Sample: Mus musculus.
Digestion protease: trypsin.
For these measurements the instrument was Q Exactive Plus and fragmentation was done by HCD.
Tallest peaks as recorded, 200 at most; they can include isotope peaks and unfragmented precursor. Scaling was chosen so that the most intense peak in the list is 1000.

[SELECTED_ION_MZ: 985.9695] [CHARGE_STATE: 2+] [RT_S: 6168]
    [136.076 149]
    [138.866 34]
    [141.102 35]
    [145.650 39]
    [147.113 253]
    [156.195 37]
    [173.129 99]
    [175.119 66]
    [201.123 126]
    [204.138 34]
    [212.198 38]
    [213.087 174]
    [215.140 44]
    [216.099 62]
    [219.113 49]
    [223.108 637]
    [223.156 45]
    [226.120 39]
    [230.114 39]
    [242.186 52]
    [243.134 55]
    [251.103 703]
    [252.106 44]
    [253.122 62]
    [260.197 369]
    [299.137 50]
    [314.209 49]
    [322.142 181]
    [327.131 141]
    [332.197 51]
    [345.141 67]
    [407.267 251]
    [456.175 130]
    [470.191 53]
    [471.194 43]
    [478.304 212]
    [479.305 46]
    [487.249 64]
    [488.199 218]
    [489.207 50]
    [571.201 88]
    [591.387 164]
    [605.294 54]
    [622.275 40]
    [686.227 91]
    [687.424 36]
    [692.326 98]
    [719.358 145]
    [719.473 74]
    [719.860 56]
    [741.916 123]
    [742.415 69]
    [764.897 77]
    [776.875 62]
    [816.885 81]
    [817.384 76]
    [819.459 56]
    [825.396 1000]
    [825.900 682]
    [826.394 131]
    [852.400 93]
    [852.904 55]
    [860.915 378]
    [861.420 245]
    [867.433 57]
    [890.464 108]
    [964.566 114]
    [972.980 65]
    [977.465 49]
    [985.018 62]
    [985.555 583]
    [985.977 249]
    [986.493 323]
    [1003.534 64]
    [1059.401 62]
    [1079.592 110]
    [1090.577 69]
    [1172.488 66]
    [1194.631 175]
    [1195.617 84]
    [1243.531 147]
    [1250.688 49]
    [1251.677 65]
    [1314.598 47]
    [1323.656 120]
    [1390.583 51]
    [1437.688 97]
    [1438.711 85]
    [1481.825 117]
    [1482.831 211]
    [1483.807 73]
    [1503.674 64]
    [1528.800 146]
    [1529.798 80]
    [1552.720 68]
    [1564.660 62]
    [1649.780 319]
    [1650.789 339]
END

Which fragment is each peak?
136.076: immonium Y
147.113: y1
213.087: internal PD
219.113: internal AF
223.108: a2
242.186: y2-H2O
251.103: b2
252.106: b2 isotope
260.197: y2
322.142: b3
327.131: internal PDN
332.197: internal LAF
407.267: y3
456.175: internal PDNE
478.304: y4
479.305: y4 isotope
571.201: internal PDNED
591.387: y5
686.227: internal PDNEDD
719.358: y12^2
719.860: y12^2 isotope
776.875: y13^2
816.885: y14-NH3^2
817.384: y14-NH3^2 isotope
825.396: y14^2
825.900: y14^2 isotope
826.394: y14^2 2nd isotope
852.400: y15-NH3^2
852.904: y15-NH3^2 isotope
860.915: y15^2
861.420: y15^2 isotope
964.566: y8
1079.592: y9
1323.656: y11
1552.720: y13
1564.660: b14
1649.780: y14
1650.789: y14 isotope

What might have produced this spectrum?
- SYAPDNEDDMNKLAFLK (confidence 99%)

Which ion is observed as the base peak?
The m/z 825.396 peak is y14^2, meaning the last 14 residues (PDNEDDMNKLAFLK), charge 2+.

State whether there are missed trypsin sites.
It contains 1, located after K12.